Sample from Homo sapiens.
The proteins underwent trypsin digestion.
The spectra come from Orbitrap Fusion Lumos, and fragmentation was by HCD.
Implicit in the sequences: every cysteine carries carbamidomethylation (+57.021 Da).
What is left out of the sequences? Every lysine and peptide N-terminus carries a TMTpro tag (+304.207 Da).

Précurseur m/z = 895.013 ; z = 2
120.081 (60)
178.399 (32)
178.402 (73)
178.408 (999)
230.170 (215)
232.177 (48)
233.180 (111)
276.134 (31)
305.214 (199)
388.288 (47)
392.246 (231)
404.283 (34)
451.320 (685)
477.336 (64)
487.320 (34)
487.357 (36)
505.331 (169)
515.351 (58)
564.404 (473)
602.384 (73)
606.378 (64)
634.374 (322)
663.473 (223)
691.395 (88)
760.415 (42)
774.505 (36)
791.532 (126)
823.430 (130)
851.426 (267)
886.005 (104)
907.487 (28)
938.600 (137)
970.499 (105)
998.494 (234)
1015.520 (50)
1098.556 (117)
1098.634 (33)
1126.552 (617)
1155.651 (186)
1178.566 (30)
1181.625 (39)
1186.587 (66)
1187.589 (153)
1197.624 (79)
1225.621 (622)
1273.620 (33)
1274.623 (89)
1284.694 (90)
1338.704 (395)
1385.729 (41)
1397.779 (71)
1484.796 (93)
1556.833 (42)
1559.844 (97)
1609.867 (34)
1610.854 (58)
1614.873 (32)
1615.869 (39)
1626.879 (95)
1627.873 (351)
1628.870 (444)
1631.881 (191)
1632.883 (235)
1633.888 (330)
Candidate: SLEGCFQVIK 0.99
Formula: C68[13C]14H135N15[15N]4O22S
Calculated mass: 1788.0101 Da
Protein: Ubiquitin-like modifier-activating enzyme 6 (UBA6, A0AVT1)
Protein positions: 678-687
Species: Homo sapiens
Residues whose order the peaks leave open: none
Interpreted peaks:
y1	451.320
y2	564.404
y3	663.473
y4	791.532
y5	938.600
y6	1098.634
y7	1155.651
y8	1284.694
y9	1397.779
b1	392.246
b2	505.331
b3	634.374
b4	691.395
b5	851.426
b6	998.494
b7	1126.552
b8	1225.621
b9	1338.704
y4-NH3	774.505
b2-H2O	487.320
a2	477.336
a3	606.378
a5	823.430
a6	970.499
a7	1098.556
a8	1197.624
p-H2O(2+)	886.005
FQ internal	276.134
imm F	120.081
whole tag	305.214